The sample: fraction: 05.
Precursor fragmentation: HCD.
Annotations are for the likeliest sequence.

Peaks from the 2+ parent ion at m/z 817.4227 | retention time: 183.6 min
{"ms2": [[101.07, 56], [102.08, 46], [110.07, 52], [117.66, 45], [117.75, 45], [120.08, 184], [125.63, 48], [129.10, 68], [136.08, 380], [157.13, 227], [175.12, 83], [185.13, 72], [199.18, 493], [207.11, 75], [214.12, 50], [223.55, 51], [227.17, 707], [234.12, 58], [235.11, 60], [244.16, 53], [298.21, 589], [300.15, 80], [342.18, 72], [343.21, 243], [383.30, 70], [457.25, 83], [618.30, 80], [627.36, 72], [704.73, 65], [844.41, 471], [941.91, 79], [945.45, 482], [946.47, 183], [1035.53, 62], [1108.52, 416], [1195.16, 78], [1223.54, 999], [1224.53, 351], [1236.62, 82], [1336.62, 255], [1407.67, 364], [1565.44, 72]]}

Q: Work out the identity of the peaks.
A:
175.12  y1 +R
343.21  y3 +PA
457.25  y4 +N
627.36  y6 +GI
844.41  y8 +GC[Carbamidomethyl]
945.45  y9 +T
1108.52  y10 +Y
1223.54  y11 +D
1336.62  y12 +I
1407.67  y13 +A
227.17  b2 +LL
298.21  b3 +A
199.18  a2
157.13  internal-LA-CO
185.13  internal-LA
300.15  internal-AID
136.08  imm. Y

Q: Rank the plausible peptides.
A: LLAIDYTGC[Carbamidomethyl]GINPAR, probability 0.99

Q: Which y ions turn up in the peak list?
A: y1, y3, y4, y6, y8, y9, y10, y11, y12 and y13.

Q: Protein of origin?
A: Aquaporin-1 (AQP1, P29972), residues 181 to 195.